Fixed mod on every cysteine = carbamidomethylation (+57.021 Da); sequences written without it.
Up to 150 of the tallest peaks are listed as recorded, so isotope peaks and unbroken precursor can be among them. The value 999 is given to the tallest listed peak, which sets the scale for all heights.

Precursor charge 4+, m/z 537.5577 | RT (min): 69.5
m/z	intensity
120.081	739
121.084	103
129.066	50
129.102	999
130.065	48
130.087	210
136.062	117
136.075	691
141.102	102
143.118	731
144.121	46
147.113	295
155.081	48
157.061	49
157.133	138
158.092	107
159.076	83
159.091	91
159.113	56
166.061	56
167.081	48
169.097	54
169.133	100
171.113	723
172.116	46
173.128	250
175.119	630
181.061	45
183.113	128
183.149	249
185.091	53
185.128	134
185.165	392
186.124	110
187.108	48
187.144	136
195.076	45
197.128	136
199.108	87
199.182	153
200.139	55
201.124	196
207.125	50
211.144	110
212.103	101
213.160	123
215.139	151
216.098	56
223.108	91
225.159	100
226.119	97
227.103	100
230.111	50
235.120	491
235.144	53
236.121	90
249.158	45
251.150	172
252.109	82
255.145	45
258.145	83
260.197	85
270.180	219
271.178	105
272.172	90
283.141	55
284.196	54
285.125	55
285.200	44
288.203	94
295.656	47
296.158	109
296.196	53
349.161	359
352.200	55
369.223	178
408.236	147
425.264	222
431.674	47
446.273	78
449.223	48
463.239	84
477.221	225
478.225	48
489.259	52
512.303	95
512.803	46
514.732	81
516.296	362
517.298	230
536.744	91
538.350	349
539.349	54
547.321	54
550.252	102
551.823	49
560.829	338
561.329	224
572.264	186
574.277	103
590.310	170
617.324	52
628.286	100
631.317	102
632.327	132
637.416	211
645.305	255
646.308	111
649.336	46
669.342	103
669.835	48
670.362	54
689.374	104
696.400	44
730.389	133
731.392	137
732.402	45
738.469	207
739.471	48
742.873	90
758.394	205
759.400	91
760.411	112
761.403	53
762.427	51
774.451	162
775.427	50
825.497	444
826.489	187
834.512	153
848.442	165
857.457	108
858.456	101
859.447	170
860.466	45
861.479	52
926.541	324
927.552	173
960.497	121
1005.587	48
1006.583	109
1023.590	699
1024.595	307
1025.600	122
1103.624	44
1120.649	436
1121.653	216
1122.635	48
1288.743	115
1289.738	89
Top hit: VAVLGAPHNPAPPTSTVIHIR (high, 99%)
Precursor mass error: +0.3 ppm
Backbone bonds with an ion: 12 of 20
Protein: Interferon-induced transmembrane protein 3 (IFITM3, Q01628)
Observed mass: 2146.202 Da
What each peak is: 175.119 (y1), 288.203 (y2), 425.264 (y3), 637.416 (y5), 738.469 (y6), 825.497 (y7), 926.541 (y8), 1023.590 (y9), 512.303 (y9^2+), 1120.649 (y10), 560.829 (y10^2+), 1288.743 (y12), 171.113 (b2), 270.180 (b3), 158.092 (y1-NH3), 271.178 (y2-NH3), 408.236 (y3-NH3), 1005.587 (y9-H2O), 1103.624 (y10-NH3), 551.823 (y10-H2O^2+), 143.118 (a2), 226.119 (internal-GAP), 283.141 (internal-NPA), 284.196 (internal-AVL), 349.161 (internal-PHN), 144.121 (a2 isotope), 172.116 (b2 isotope), 512.803 (y9^2+ isotope), 561.329 (y10^2+ isotope), 739.471 (y6 isotope), 927.552 (y8 isotope), 1024.595 (y9 isotope), 1025.600 (y9 2nd isotope), 1121.653 (y10 isotope), 1289.738 (y12 isotope)

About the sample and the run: The biological source of the sample is Homo sapiens. Sample details: strain: primary fibroblasts; material: cell pellet; genotype: wild type; time: 0 days of labeling; growth state: confluent quiescent. Precursor fragmentation: HCD.